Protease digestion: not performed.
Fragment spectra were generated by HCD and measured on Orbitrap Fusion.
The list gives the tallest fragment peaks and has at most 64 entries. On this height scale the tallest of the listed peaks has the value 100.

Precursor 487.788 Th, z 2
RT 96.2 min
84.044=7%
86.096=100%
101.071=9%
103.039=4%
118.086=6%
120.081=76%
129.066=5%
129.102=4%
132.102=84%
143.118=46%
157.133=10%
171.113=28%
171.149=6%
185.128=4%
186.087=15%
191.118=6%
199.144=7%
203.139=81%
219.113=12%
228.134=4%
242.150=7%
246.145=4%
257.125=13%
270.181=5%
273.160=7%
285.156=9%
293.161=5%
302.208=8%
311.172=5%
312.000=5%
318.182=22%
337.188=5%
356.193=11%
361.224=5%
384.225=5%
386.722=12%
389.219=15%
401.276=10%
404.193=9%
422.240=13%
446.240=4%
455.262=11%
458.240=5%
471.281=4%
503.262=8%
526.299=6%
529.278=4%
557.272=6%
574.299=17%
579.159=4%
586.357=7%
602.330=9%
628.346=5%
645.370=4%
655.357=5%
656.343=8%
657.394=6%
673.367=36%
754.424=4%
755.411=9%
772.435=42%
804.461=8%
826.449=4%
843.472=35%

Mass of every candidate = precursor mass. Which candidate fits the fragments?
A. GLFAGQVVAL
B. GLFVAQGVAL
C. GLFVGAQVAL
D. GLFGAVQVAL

A
Matched ions (b and y): 15 for A, 10 for B, 10 for C and 11 for D.

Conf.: 99%
Fragment ions: 86.096 is L/I immonium | 132.102 is y1 | 203.139 is y2 | 120.081 is F immonium | 143.118 is a2 | 772.435 is b8 | 673.367 is b7 | 843.472 is b9 | 171.113 is b2 | 318.182 is b3 | 574.299 is b6 | 389.219 is b4 | 186.087 is GQ internal | 257.125 is AGQ internal | 219.113 is FA internal | 356.193 is AGQV internal | 401.276 is y4 | 755.411 is b8-NH3 | 101.071 is Q immonium | 285.156 is GQV internal | 404.193 is FAGQ internal | 804.461 is y8 | 302.208 is y3 | 656.343 is b7-NH3 | 199.144 is VV internal | 84.044 is Q-NH3 immonium | 586.357 is y6 | 191.118 is FA-CO internal | 171.149 is VV-CO internal | 657.394 is y7 | 557.272 is b6-NH3 | 655.357 is b7-H2O | 270.181 is VVA internal | 361.224 is a4 | 129.066 is AG internal | 384.225 is GQVV internal | 185.128 is y2-H2O | 754.424 is b8-H2O | 826.449 is b9-NH3 | 228.134 is QV internal | 446.240 is b5 | 645.370 is a7